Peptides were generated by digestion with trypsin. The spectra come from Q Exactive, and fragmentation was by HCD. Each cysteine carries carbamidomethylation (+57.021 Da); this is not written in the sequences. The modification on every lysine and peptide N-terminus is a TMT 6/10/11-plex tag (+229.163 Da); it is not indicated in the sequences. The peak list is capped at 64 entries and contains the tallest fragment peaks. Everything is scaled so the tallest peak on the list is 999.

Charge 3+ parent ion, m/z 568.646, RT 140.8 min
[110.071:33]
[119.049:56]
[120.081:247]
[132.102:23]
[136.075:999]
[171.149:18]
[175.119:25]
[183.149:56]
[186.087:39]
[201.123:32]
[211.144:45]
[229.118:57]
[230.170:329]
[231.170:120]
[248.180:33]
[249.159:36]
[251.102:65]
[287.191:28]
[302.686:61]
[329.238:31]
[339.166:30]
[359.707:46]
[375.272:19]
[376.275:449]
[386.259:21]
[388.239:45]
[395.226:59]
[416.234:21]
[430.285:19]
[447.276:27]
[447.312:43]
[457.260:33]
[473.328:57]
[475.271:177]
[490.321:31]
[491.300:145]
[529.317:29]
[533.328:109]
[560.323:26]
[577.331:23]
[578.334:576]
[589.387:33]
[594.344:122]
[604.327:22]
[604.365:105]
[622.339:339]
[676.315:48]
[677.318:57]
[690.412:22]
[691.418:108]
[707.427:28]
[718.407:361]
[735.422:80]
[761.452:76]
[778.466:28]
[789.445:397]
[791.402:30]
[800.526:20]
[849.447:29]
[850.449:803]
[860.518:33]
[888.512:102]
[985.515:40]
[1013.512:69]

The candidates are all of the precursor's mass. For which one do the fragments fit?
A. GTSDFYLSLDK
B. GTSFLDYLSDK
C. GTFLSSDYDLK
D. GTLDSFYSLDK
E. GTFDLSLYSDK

Choice B, GTSFLDYLSDK. For the b and y ions, the match counts are 7 for A, 11 for B, 4 for C, 7 for D and 6 for E.

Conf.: firm
Peaks accounted for:
136.075	Imm-Y
850.449	b_6
578.334	y_3
376.275	y_1
622.339	b_4
230.170	whole tag
120.081	Imm-F
475.271	b_3
491.300	y_2
594.344	a_4
691.418	y_4
735.422	b_5
1013.512	b_7
229.118	LD internal
388.239	b_2
985.515	a_7
457.260	b_3-H2O
201.123	LS internal
707.427	a_5
287.191	b_1
447.276	a_3
560.323	y_3-H2O
604.327	b_4-H2O